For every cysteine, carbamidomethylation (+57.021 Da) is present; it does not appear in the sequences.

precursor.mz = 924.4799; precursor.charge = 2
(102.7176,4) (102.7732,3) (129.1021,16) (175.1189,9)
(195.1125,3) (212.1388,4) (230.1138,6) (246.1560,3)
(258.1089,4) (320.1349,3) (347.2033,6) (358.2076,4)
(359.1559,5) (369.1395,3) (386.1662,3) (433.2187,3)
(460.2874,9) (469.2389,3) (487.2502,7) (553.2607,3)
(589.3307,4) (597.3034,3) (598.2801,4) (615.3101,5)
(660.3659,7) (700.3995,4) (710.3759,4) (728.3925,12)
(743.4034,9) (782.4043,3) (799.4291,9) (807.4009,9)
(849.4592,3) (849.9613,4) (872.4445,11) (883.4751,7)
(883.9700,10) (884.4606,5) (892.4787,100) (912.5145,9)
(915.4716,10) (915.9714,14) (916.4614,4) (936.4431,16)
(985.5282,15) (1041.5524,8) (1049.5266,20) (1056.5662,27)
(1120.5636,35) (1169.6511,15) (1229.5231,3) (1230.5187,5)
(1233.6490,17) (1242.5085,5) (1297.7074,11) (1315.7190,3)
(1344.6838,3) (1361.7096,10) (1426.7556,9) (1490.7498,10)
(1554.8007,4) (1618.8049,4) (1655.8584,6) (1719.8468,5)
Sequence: KTQEQLALEM[Oxidation]AELTAR
Assignment confidence: high, 99%
Other contenders: none close
Modified residues: oxidation on M10
Formula: C77H134N22O28S
Mass error: -0.3 ppm
Share of listed intensity explained: 85%
Bond coverage: 15 of 15
From protein: Moesin (MSN, P26038)
Protein positions: 412-427
Species: Homo sapiens
Observed mass: 1846.945 Da
Order not shown by the fragments: none
Ions assigned: 892.4787 p-CH4SO²⁺; 1120.5636 y10; 1056.5662 y10-CH4SO; 1049.5266 y9; 1233.6490 y11; 936.4431 y8; 985.5282 y9-CH4SO; 1169.6511 y11-CH4SO; 915.9714 p-NH3²⁺; 728.3925 b6; 872.4445 y8-CH4SO; 1297.7074 y12-CH4SO; 1361.7096 y12; 915.4716 p-H2O²⁺; 1490.7498 y13; 460.2874 y4; 912.5145 b8; 807.4009 y7; 743.4034 y7-CH4SO; 1426.7556 y13-CH4SO; 799.4291 b7; 175.1189 y1; 1041.5524 b9; 660.3659 y6; 487.2502 b4; 347.2033 y3; 230.1138 internal TQ; 1655.8584 y15-CH4SO; 1719.8468 y15; 615.3101 b5; 359.1559 internal TQE; 589.3307 y5; 700.3995 a6; 598.2801 b5-NH3; 212.1388 b2-H2O; 1618.8049 y14; 710.3759 b6-H2O; 1554.8007 y14-CH4SO; 258.1089 internal QE; 358.2076 b3; 469.2389 b4-H2O; 246.1560 y2; 386.1662 internal QEQ; 597.3034 b5-H2O; 1344.6838 y12-NH3; 782.4043 b7-NH3

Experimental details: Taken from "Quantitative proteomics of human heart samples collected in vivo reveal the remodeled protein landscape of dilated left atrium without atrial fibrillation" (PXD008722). Material from Homo sapiens was analysed. Protease for the digest: trypsin. Mass spectrometer: Q Exactive. Fragmentation method: HCD.